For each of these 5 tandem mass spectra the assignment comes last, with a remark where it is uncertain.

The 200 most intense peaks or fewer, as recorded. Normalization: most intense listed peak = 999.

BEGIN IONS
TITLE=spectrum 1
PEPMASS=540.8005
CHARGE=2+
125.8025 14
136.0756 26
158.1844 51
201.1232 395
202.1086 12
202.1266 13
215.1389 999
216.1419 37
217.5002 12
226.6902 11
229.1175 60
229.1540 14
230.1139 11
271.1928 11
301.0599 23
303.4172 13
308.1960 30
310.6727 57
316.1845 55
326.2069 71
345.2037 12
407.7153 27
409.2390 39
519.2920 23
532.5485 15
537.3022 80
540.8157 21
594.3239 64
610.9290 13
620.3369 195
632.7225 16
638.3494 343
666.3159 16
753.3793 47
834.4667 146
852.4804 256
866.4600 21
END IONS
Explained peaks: nothing assigned
Proposed peptide: no confident match

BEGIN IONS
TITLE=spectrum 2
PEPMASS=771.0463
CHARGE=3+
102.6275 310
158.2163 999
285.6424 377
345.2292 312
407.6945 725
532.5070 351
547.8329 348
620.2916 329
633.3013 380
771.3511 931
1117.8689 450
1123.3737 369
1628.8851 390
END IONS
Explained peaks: nothing assigned
Proposed peptide: unidentified

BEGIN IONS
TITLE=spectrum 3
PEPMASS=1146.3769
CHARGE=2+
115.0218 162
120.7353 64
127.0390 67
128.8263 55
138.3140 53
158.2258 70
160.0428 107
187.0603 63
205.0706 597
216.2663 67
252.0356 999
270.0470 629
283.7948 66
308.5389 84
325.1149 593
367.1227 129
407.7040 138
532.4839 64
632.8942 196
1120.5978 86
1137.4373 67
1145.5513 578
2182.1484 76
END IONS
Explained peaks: nothing assigned
Proposed peptide: not identified

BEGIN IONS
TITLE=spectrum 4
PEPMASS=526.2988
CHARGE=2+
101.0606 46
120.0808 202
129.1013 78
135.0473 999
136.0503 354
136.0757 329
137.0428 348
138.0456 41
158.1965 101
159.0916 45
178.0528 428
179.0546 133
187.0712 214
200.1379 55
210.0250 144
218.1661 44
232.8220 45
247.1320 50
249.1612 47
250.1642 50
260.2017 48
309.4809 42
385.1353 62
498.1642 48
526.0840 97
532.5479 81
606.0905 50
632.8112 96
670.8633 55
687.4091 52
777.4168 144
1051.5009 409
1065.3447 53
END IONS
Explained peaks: nothing assigned
Proposed peptide: unknown

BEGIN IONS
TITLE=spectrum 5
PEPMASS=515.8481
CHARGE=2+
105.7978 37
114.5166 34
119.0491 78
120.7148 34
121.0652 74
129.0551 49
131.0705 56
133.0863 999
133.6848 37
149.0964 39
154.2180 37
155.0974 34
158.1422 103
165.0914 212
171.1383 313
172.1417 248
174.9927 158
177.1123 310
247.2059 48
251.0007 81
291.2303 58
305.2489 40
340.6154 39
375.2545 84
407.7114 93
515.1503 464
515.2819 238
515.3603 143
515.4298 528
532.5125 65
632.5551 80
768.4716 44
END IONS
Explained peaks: nothing assigned
Proposed peptide: no confident match

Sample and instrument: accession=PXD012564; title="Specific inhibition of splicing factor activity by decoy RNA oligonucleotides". The sample originates from Homo sapiens. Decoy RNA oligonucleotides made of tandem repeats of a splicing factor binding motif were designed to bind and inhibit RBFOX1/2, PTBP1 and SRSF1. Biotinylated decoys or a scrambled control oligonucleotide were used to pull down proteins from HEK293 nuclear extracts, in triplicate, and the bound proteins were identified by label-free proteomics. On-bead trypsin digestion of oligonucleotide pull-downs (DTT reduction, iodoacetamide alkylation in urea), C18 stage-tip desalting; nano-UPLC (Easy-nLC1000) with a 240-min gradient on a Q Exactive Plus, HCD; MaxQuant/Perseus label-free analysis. Digestion protease: trypsin. Processing: isotope clusters collapsed and converted to charge 1; other peaks left as measured.